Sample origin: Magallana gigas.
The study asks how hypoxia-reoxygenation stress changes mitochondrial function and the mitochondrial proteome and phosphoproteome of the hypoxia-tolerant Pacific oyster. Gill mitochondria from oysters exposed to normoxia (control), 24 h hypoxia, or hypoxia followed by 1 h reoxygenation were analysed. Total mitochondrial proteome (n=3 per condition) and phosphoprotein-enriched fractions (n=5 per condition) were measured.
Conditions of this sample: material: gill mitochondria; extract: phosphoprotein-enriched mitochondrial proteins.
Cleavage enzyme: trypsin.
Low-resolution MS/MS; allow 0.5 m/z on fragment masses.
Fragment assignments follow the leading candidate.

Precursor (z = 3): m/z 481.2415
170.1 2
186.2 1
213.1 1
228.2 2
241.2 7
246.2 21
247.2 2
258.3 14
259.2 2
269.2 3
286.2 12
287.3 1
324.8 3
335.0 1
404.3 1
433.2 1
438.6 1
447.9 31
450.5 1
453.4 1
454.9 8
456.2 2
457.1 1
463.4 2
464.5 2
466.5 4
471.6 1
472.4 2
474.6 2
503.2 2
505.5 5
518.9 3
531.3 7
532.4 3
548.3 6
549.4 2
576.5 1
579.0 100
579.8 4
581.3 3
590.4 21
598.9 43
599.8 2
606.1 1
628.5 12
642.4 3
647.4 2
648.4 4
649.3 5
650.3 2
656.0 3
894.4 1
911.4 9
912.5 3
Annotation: {"246.2": "y2+", "258.3": "a2+", "286.2": "b2+", "447.9": "y8++", "505.5": "y9++", "548.3": "b4+", "549.4": "b4+ isotope", "579.0": "y10++", "598.9": "b10++", "628.5": "y11++", "648.4": "b11++", "911.4": "b7+", "912.5": "b7+ isotope"}
Plausible peptides: {"WVFDPEHGIDVK": "high, 99%"}
Modifications: none
Theoretical neutral mass: 1440.7038 Da
Bond coverage: 7 of 11
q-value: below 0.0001
Order not fixed by the main ion series: P5-H7, G8-D10